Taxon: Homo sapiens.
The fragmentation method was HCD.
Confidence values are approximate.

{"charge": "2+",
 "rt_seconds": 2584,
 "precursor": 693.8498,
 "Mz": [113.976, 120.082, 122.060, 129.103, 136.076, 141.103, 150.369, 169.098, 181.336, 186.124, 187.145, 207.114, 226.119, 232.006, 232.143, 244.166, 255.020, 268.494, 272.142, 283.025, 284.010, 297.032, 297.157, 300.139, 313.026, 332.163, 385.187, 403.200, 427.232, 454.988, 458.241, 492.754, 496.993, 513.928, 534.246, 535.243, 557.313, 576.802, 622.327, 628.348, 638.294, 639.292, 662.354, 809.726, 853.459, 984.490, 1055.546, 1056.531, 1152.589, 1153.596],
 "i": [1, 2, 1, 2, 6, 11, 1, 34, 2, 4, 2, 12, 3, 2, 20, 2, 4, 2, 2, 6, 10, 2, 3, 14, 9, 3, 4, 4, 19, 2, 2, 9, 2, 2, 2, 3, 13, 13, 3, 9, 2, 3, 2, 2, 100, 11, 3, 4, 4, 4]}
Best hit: SFPAMPQAPIDGR, 0.99
Monoisotopic mass: 1385.6762 Da
Precursor mass error: +6.4 ppm
Peaks accounted for: 120.082 imm F | 141.103 int PA-CO | 169.098 int PA | 207.114 a2 | 226.119 int PQ | 232.143 y2 | 297.157 int PQA | 300.139 int PAM | 332.163 b3 | 385.187 b4-H2O | 403.200 b4 | 427.232 y8^2 | 492.754 y9^2 | 534.246 b5 | 557.313 y5 | 576.802 y11^2 | 622.327 int PQAPID | 628.348 y6 | 853.459 y8 | 984.490 y9 | 1055.546 y10 | 1152.589 y11 | 1153.596 y11 isotope